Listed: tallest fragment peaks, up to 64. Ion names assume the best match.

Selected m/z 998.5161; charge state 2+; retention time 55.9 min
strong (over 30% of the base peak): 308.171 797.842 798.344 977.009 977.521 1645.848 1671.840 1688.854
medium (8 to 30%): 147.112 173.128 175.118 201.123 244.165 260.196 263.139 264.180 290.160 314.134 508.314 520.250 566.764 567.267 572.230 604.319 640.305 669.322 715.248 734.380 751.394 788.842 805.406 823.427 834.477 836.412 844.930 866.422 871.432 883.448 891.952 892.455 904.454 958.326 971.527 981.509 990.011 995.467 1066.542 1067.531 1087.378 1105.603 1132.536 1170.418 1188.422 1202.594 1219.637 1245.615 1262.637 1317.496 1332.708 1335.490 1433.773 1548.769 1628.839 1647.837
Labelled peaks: -
Assignment: unknown

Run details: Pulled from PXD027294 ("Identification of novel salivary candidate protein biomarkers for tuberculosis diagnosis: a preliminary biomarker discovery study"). The sample was sourced from Homo sapiens. Conditions of this sample: material: saliva. Proteolysis: trypsin. Instrument used: Q Exactive. Fragmentation used: HCD.